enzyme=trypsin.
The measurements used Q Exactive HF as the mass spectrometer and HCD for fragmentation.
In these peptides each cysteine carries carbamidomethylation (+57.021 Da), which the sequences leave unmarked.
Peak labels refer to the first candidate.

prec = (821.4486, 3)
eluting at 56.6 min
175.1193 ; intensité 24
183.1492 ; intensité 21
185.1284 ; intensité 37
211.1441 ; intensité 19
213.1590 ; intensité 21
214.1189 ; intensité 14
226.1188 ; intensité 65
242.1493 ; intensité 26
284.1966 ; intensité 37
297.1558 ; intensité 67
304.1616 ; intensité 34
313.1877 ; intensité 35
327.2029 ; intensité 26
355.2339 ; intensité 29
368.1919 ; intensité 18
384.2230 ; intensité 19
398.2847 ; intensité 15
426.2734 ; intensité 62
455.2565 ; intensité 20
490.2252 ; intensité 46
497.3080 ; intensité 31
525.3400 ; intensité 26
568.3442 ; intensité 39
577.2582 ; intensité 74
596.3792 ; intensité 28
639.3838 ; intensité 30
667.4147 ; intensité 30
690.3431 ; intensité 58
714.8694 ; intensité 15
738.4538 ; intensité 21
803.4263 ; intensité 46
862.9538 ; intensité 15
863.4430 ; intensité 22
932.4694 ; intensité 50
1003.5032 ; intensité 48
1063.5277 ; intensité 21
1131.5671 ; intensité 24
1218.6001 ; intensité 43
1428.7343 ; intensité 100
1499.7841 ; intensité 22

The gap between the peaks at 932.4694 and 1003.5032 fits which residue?
The residue matching the gap of 71.0338 is alanine (A), residue mass 71.0371.

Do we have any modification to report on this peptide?
The answer is no.

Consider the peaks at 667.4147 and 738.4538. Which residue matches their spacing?
Observed 71.0391, residue mass 71.0371, matched to alanine (A).

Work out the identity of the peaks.
175.1193 -> y1 +R; 304.1616 -> y2 +E; 490.2252 -> y4 +GE; 577.2582 -> y5 +S; 690.3431 -> y6 +L; 803.4263 -> y7 +I; 932.4694 -> y8 +E; 1003.5032 -> y9 +A; 1131.5671 -> y10 +Q; 1218.6001 -> y11 +S; 1428.7343 -> y13 +PL; 714.8694 -> y13 2+; 1499.7841 -> y14 +A; 862.9538 -> y16 2+ +PQ; 185.1284 -> b2 +AL; 284.1966 -> b3 +V; 355.2339 -> b4 +A; 426.2734 -> b5 +A; 525.3400 -> b6 +V; 596.3792 -> b7 +A; 667.4147 -> b8 +A; 738.4538 -> b9 +A; 183.1492 -> PL-CO internal; 211.1441 -> PL internal; 213.1590 -> LV internal; 214.1189 -> AAA internal; 226.1188 -> PQ internal; 242.1493 -> VAA internal; 297.1558 -> APQ internal; 313.1877 -> AAVA internal; 368.1919 -> AAPQ internal

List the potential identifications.
ALVAAVAAAPQAPLSQAEILSGEER (almost certain)

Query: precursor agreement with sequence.
Error +2.6 ppm vs. calculated m/z 821.4465.